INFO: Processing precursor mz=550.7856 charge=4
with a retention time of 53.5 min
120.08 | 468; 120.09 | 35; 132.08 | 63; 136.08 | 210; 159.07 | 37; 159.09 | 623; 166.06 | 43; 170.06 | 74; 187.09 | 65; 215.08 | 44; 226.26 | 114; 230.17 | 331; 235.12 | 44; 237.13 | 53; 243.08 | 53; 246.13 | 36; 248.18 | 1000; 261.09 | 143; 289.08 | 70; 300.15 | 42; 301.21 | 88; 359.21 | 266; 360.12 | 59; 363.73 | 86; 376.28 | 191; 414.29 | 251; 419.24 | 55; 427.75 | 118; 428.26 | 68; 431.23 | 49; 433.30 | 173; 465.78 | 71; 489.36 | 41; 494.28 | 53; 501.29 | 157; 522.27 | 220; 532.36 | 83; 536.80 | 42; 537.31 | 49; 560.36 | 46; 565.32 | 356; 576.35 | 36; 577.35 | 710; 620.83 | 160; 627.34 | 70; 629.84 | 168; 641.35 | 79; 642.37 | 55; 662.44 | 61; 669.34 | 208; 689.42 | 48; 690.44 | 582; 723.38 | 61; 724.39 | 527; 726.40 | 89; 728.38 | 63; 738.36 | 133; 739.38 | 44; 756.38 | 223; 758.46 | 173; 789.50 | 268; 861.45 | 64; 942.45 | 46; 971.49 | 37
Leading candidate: [TMT6plex]-EYFSWEGAFQH[Carbamidomethyl]VGK[TMT6plex]
Certainty: 0.90
Modifications: a TMT 6/10/11-plex tag on the N-terminus, carbamidomethylation on H11 and a TMT 6/10/11-plex tag on K14; Formula: C98[13C]8H148N22[15N]2O27; Monoisotopic mass: 2199.1155 Da; Mass error: -1.0 ppm; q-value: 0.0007; Species: Homo sapiens
Peak identities: {"159.09": "immonium W", "120.08": "immonium F", "565.32": "y8++", "230.17": "tag ion", "359.21": "b1", "756.38": "b4", "522.27": "b2", "136.08": "immonium Y", "669.34": "b3", "376.28": "y1", "433.30": "y2", "629.84": "y9++", "620.83": "y9-H2O++", "501.29": "y6++", "738.36": "b4-H2O", "427.75": "y5++", "363.73": "y4++", "532.36": "y3", "641.35": "a3", "728.38": "a4", "419.24": "y5-NH3++", "494.28": "a2", "942.45": "b5", "536.80": "y7++"}

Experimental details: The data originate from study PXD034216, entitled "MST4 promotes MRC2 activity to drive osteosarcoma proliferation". Organism of origin: Homo sapiens. Sample conditions: strain: SaOS-2; material: osteosarcoma cells; tmt mix: MST4 overexpression and empty vector control, three replicates each. Protein cleavage by trypsin. Instrument = Orbitrap Fusion; fragmentation = HCD.